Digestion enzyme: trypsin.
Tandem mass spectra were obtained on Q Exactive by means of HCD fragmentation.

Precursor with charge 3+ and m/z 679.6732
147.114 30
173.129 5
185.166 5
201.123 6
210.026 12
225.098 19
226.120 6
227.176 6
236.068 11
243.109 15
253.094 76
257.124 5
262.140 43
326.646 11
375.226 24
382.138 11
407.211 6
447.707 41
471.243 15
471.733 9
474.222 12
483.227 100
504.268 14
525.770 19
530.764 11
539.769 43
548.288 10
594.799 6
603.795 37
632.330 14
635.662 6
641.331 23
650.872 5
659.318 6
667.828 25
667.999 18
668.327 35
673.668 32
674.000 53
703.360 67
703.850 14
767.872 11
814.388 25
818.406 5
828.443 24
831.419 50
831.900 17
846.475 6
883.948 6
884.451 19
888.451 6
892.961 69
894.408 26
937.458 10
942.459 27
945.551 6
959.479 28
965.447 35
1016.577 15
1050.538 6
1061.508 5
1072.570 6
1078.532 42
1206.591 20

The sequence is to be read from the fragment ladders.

Precursor record: m/z 679.6732 | charge 3+ | neutral mass 2035.998 Da.

y ladder, read from the C-terminal end, beginning with water plus a proton (19.018):
y1 147.114: +128.096 = K
y2 262.140: +115.026 = D
y3 375.226: +113.086 = L/I
y4 504.268: +129.042 = E
y5 632.330: +128.062 = Q
y6 703.360: +71.030 = A
y7 831.419: +128.059 = Q
y8 959.479: +128.060 = Q
y9 1072.570: +113.091 = L/I
The whole peptide (MH+) lies 964.44 above the last y ion, matching unidentified residues

With a proton (1.007) as the starting point, the b ladder from the N-terminus reads:
b2 253.094: +252.087 = perhaps D + H (order unknown)
b3 382.138: +129.044 = E
b(n) 894.408: +512.270 = unidentified residues
b(n) 965.447: +71.039 = A
b(n) 1078.532: +113.085 = L/I
b(n) 1206.591: +128.059 = Q

These singly charged ions give only part of the sequence: [gap 252.087]E[gap 512.270]ALQQAQELDK. Read L as L or I.

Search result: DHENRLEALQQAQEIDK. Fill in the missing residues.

DH accounts for the 252.087 gap (calc. 252.086).
NRLE accounts for the 512.270 gap (calc. 512.271).
Total: 2035.992 Da calculated, 2035.998 Da from the precursor.

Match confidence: confident, 99%
Labelled peaks:
b8^2: 483.227
b2: 253.094
y15^2: 892.961
y6: 703.360
p-NH3^3: 674.000
y7: 831.419
y2: 262.140
b9^2: 539.769
b9: 1078.532
b7^2: 447.707
b10^2: 603.795
b11^2+i: 668.327
b8: 965.447
p-H2O^3: 673.668
y1: 147.114
y8: 959.479
y8-NH3: 942.459
b7: 894.408
b11^2: 667.828
y7-NH3: 814.388
y14^2: 828.443
y3: 375.226
y16^3: 641.331
b10: 1206.591
a2: 225.098
y15-NH3^2: 884.451
b14^2: 831.900
y8-H2O^2: 471.243
y4: 504.268
y5: 632.330
b8-H2O^2: 474.222
b3: 382.138
b5^2: 326.646
b9-H2O^2: 530.764
a8: 937.458
y8-NH3^2: 471.733
b11-NH3^2: 659.318
y9: 1072.570
a9: 1050.538
b15^2: 888.451
y15-H2O^2: 883.948
b10-H2O^2: 594.799
y7-H2O^2: 407.211
b9-NH3: 1061.508
internal QQ: 257.124